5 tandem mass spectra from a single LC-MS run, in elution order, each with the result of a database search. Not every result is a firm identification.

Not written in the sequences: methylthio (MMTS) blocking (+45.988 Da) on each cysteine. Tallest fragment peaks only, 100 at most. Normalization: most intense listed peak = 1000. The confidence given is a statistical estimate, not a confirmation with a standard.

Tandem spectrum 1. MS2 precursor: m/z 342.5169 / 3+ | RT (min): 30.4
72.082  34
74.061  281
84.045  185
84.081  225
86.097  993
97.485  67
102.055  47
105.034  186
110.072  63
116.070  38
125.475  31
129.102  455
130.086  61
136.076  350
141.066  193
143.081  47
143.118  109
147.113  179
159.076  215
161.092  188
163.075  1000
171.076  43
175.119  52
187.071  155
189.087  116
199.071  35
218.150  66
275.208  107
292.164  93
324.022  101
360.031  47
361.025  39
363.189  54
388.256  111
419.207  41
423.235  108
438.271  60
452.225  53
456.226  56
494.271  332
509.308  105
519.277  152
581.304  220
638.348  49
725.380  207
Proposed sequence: LGESEAYKK picked at isotope +1 (high)
Monoisotopic mass: 1023.5237 Da
Observed mass: 1024.529 Da (M+1 peak)
Matched peaks: 147.113 y1, 74.061 y1^2+, 275.208 y2, 438.271 y3, 509.308 y4, 638.348 y5, 725.380 y6, 363.189 y6^2+, 456.226 y8^2+, 129.102 y1-18, 130.086 y1-17, 419.207 y7-17^2+, 143.118 a2, 84.045 Imm-E-18, 84.081 Imm-K-17, 86.097 Imm-L/I, 102.055 Imm-E, 136.076 Imm-Y

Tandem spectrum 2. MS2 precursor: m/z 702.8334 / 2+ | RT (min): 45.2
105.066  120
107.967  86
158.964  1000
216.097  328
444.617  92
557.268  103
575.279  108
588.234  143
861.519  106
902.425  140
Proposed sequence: TNLNNPSGTSGWR picked at isotope +1 (very low)
Observed mass: 1403.652 Da (M+1 peak)
Matched peaks: 216.097 b2, 557.268 b5

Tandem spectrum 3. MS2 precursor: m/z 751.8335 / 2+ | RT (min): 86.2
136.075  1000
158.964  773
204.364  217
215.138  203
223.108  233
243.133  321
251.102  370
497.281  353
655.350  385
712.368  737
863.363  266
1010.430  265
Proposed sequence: YSIEFCGGTHVNK picked at isotope +2 (low)
Observed mass: 1501.652 Da (M+2 peak)
Matched peaks: 497.281 y4, 655.350 y6, 712.368 y7, 251.102 b2, 223.108 a2, 215.138 int(IE-28), 243.133 int(IE), 136.075 Imm-Y

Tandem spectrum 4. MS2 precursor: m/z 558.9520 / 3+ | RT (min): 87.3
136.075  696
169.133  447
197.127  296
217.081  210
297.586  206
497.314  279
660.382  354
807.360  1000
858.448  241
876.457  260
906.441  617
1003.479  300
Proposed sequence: no peptide assigned
Observed mass: 1673.834 Da

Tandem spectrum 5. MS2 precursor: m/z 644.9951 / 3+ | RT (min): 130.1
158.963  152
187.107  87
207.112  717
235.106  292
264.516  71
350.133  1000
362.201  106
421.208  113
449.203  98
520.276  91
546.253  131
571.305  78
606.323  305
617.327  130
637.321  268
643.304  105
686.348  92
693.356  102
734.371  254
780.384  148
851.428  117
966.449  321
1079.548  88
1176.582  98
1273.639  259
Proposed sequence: DDIIWLPLDFETNGKR picked at isotope +1 (fairly high)
Monoisotopic mass: 1930.9789 Da
Observed mass: 1931.963 Da (M+1 peak)
Matched peaks: 851.428 y7, 966.449 y8, 1079.548 y9, 1176.582 y10, 643.304 b5, 686.348 y6-18

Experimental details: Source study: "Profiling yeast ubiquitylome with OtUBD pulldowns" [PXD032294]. The material is from Saccharomyces cerevisiae. Protein digestion was performed with trypsin. Acquisition instrument: Q Exactive.